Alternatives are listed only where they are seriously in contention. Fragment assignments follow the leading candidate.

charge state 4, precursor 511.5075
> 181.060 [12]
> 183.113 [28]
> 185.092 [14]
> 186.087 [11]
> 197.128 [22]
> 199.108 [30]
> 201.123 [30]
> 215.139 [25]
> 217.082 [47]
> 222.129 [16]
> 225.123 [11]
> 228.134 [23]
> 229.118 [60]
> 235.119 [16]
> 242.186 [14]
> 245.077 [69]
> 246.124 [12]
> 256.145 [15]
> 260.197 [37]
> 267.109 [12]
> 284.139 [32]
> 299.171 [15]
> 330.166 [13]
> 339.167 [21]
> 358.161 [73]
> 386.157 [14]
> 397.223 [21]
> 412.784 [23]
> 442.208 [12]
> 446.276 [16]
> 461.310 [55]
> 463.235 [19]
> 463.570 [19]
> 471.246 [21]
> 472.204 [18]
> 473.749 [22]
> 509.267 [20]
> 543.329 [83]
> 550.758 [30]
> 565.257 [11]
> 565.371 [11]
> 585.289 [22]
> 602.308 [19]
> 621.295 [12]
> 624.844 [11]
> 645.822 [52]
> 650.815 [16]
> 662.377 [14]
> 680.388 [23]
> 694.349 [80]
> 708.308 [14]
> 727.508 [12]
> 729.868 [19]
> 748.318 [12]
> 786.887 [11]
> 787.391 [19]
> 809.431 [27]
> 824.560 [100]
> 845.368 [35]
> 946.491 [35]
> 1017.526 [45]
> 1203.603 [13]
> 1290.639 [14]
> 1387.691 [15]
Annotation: 260.20 is y2, 446.28 is y3, 543.33 is y4, 680.39 is y5, 809.43 is y6, 946.49 is y7, 473.75 is y7++, 1017.53 is y8, 509.27 is y8++, 1203.60 is y9, 602.31 is y9++, 1290.64 is y10, 645.82 is y10++, 1387.69 is y11, 694.35 is y11++, 463.24 is y11+++, 729.87 is y12++, 786.89 is y13++, 229.12 is b2, 358.16 is b3, 471.25 is b4, 585.29 is b5, 242.19 is y2-H2O, 201.12 is a2, 330.17 is a3, 185.09 is internal PS, 186.09 is internal NA, 217.08 is internal DE-CO, 228.13 is internal IN, 235.12 is internal HP, 245.08 is internal DE, 256.15 is internal PW-CO, 267.11 is internal HE, 284.14 is internal PW, 299.17 is internal INA, 397.22 is internal PWL, 442.21 is internal APSW, 472.20 is internal DEIN, 708.31 is internal PSWAHE, 463.57 is y11+++ 13C, 787.39 is y13++ 13C
Ranking: {"IDEINAPSWAHEHPWLK": "99%"}
Precursor mass error: -0.1 ppm; Intensity explained: 68%; Backbone bonds with an ion: 14 of 16; Organism: Chlorobaculum tepidum; Neutral mass: 2042.001 Da

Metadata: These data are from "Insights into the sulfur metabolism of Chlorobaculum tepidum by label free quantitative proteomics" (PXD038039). Source organism: Chlorobaculum tepidum TLS. Sample details: material: whole cell lysate; time: 40 hours post incubation. The sample was digested using trypsin. Fragment ions were generated by HCD.